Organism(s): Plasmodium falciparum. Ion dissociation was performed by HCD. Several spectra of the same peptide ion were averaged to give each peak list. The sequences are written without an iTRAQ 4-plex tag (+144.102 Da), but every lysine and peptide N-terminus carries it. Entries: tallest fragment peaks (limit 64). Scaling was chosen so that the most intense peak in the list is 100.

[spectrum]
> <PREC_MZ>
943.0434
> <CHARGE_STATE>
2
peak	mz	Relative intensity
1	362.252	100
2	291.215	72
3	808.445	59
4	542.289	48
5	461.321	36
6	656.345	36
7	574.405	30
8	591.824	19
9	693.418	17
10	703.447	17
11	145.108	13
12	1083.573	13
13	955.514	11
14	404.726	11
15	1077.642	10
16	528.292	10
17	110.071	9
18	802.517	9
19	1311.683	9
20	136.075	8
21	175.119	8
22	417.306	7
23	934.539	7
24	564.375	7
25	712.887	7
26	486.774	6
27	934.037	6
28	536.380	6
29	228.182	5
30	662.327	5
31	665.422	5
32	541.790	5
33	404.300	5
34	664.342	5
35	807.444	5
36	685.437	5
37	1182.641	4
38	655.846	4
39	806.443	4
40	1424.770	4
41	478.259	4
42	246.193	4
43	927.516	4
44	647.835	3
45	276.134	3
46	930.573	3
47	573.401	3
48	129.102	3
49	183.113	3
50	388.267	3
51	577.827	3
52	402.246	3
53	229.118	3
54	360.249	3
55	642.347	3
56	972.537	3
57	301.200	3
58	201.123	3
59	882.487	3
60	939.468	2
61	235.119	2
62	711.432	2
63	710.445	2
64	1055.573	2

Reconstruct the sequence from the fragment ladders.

Precursor neutral mass is 1884.072 Da (m/z 943.0434, charge state 2+).

y fragments, read from the C-terminus, starting with one water and one proton (19.018):
y1 291.215: +272.197 = K(+144.10)
y2 362.252: +71.037 = A
y3 461.321: +99.069 = V
y4 574.405: +113.084 = L/I
y5 703.447: +129.042 = E
y6 802.517: +99.070 = V
y7 930.573: +128.056 = Q
y8 1077.642: +147.069 = F
Step from the final y ion to the whole peptide (MH+): 807.44 = an unresolved gap

Starting from a proton (1.007), the b series reads from the N-terminus:
b1 417.306: +416.299 = K(+144.10) with the terminal +144.10
b2 564.375: +147.069 = F
b3 693.418: +129.043 = E
b4 808.445: +115.027 = D
b5 955.514: +147.069 = F
b6 1083.573: +128.059 = Q
b7 1182.641: +99.068 = V
b8 1311.683: +129.042 = E
b9 1424.770: +113.087 = L/I
The last b ion falls 442.30 short of MH+ minus water, which corresponds to an unresolved gap

Peptide match KFEDFQVELVAK; calc. mass 1884.072 Da. The steps do not tell L from I, so the letters chosen there are not shown by the ladders.

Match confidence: 99%
Peak annotations: 145.11 cleaved tag, 201.12 internal-VE-CO, 229.12 internal-VE, 276.13 internal-FQ, 291.22 y1, 362.25 y2, 417.31 b1, 461.32 y3, 536.38 a2, 542.29 b6(2+), 564.38 b2, 574.41 y4, 591.82 b7(2+), 647.84 b8-NH3(2+), 656.35 b8(2+), 665.42 a3, 685.44 y5-H2O, 693.42 b3, 703.45 y5, 712.89 b9(2+), 802.52 y6, 808.45 b4, 927.52 a5, 930.57 y7, 934.04 precursor-H2O(2+), 934.54 precursor-NH3(2+), 955.51 b5, 1055.57 a6, 1077.64 y8, 1083.57 b6, 1182.64 b7, 1311.68 b8, 1424.77 b9